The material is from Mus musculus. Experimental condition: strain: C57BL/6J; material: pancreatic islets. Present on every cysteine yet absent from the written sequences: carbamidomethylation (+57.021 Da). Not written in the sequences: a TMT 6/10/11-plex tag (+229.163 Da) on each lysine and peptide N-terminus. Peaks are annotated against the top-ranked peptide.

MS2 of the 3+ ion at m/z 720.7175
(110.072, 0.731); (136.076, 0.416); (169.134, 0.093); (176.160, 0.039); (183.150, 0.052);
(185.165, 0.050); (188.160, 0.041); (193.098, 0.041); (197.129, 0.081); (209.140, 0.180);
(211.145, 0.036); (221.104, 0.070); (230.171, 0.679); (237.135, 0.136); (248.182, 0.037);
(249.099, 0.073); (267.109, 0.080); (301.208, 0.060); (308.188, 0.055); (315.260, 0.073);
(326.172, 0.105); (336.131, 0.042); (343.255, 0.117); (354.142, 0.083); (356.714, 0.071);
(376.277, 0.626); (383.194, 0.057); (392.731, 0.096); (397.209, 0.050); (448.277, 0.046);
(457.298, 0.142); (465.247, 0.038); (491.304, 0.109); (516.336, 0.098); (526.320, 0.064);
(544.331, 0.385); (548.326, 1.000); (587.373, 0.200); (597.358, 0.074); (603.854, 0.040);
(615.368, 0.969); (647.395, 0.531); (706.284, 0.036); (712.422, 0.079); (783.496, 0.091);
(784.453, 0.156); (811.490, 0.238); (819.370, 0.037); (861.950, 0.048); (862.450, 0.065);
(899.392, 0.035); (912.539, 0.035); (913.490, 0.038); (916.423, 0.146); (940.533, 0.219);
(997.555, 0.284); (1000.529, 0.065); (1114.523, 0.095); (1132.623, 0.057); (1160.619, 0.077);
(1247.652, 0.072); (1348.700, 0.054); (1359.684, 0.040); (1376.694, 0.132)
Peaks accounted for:
ion	m/z
y_1+	376.277
y_2+	491.304
y_3+	548.326
y_4+	647.395
y_5+	784.453
y_5++	392.731
y_6+	913.490
y_7+	1000.529
b_1+	343.255
b_2+	457.298
b_3+	544.331
b_4+	615.368
b_5+	712.422
b_6+	811.490
b_7+	940.533
b_8+	997.555
b_9+	1160.619
b_10+	1247.652
b_11+	1376.694
b_3-H2O+	526.320
b_4-H2O+	597.358
a_1+	315.260
a_3+	516.336
a_4+	587.373
a_6+	783.496
a_7+	912.539
a_9+	1132.623
a_11+	1348.700
internal-PV-CO	169.134
internal-PV	197.129
internal-HV-CO	209.140
internal-HV	237.135
internal-EH-H2O	249.099
internal-EH	267.109
internal-PVE	326.172
internal-SEH-H2O	336.131
internal-SEH	354.142
internal-PVEG	383.194
internal-APVE	397.209
immonium H	110.072
immonium Y	136.076
intact tag	230.171
Shortlist: {"LNSAPVEGYSEHVGN(deam)K": "high, 99%"}
Modified residues: deamidation on N15
Monoisotopic mass: 2159.1264 Da
From protein: Lactosylceramide alpha-2,3-sialyltransferase (St3gal5, O88829)
Residues: 221-236
Species: Mus musculus